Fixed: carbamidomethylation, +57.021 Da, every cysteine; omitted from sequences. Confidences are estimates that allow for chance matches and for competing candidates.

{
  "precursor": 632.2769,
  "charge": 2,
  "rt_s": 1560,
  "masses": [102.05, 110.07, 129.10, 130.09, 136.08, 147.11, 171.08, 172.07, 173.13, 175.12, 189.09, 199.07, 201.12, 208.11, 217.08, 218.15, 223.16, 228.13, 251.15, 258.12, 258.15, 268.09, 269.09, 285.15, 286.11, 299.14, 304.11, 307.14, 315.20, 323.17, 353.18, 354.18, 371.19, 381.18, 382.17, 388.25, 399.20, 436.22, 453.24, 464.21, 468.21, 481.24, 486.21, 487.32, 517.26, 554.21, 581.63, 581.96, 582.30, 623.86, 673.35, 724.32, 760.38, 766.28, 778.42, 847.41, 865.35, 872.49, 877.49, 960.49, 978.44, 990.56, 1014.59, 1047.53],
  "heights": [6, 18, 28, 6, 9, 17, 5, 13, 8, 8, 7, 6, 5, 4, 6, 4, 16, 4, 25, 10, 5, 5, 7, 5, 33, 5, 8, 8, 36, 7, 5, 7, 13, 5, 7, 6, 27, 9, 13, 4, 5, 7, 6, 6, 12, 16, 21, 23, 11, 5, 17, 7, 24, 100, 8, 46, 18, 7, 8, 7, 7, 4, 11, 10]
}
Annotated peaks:
- 147.11: y1 +K
- 307.14: y2 +C
- 554.21: y4 +SC
- 766.28: y6 +PD
- 865.35: y7 +V
- 978.44: y8 +L
- 172.07: b2 +NG
- 286.11: b3 +N
- 399.20: b4 +L
- 129.10: y1-H2O
- 130.09: y1-NH3
- 269.09: b3-NH3
- 382.17: b4-NH3
- 481.24: b5-NH3
- 258.12: a3
- 285.15: int. GNL
Matches:
  NGNLVPDSCCK [99%]
Elemental formula: C49H82N16O19S2
Matched intensity: 38%
Bond coverage: 7 of 10
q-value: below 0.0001
From protein: Tetraspanin (100120793, A0A7M7HBA8)
Position in protein: 188-198
Looks chimeric with: ESSLSSGVSDPAK, 2+, precursor 632.31. Ions: b2 217.08, y2 218.15, b3 304.11, y3 315.20, y5 517.26, y7 673.35, y8 760.38, y9 847.41, y11 1047.53

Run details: Sampled organism(s): Nasonia vitripennis. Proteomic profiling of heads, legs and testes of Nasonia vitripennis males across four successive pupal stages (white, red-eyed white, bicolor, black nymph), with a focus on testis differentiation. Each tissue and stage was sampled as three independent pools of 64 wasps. Digestion enzyme: trypsin. Instrument used: Q Exactive HF.